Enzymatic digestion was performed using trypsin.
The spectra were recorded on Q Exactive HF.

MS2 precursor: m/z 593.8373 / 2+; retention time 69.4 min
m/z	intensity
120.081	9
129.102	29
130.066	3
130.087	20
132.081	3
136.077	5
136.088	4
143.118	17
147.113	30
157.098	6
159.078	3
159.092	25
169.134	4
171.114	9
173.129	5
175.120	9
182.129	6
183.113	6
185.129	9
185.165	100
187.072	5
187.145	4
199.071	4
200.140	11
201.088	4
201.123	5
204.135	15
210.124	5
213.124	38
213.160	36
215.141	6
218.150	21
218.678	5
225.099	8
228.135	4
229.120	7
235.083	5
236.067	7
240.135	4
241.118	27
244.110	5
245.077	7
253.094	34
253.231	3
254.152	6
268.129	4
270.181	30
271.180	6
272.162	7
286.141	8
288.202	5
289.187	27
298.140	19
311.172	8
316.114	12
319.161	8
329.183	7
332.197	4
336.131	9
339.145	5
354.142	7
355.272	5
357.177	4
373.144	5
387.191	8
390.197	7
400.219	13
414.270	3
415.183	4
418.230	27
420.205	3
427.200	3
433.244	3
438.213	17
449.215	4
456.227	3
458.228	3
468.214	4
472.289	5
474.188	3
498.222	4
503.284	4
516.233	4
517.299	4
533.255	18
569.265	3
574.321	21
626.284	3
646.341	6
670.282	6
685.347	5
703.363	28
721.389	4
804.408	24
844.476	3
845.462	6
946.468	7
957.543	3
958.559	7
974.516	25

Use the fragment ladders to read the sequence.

Given a precursor m/z of 593.8373 and a charge of 2+, the neutral mass equals 1185.660 Da.

Beginning at water plus a proton (19.018), read the y ions from the C-terminus:
y1 147.113: +128.095 = K
y2 218.150: +71.037 = A
y3 289.187: +71.037 = A
y4 418.230: +129.043 = E
y5 533.255: +115.025 = D
y6 646.341: +113.086 = L/I
y7 703.363: +57.022 = G
y8 804.408: +101.045 = T
y10 974.516: +170.108 = possibly A + V, or G + L/I
Mass difference, last y ion to MH+: 212.15 = possibly L/I + V

b series (read from the N-terminus; start 1.007, a proton):
b2 213.160: +212.153 = possibly L/I + V
b3 270.181: +57.021 = G

Between the cleavages of b 270.181 and y 804.408, by the precursor mass: 113.09 = L/I

Combined: [212.153]GLTGLDEAAK. These steps give only the mass of each gap. Any L could be I.

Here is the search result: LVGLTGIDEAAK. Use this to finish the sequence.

212.153 = LV (calculated 212.152)
Calculated mass 1185.661 Da; observed 1185.660 Da.

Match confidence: confident, 99%
Marked peaks: y1 at 147.113; y2 at 218.150; y3 at 289.187; y4 at 418.230; y5 at 533.255; y6 at 646.341; y7 at 703.363; y8 at 804.408; y10 at 974.516; b2 at 213.160; b3 at 270.181; y1-H2O at 129.102; y1-NH3 at 130.087; y2-H2O at 200.140; y2-NH3 at 201.123; y3-NH3 at 272.162; y4-H2O at 400.219; y5-NH3 at 516.233; y7-H2O at 685.347; a2 at 185.165; internal GL-CO at 143.118; internal VG at 157.098; internal TG at 159.078; internal GL at 171.114; internal LT-CO at 187.145; internal EA at 201.088; internal LT at 215.141; internal ID at 229.120; internal DE at 245.077; internal GID at 286.141; internal DEA at 316.114; internal GLTG at 329.183; internal TGID at 387.191; internal GIDE at 415.183
Looks chimeric with: DHTLFALADGK (2+), giving y2 at 204.135; b2 at 253.094; y3 at 319.161; b3 at 354.142; y4 at 390.197; y5 at 503.284; y6 at 574.321; y7 at 721.389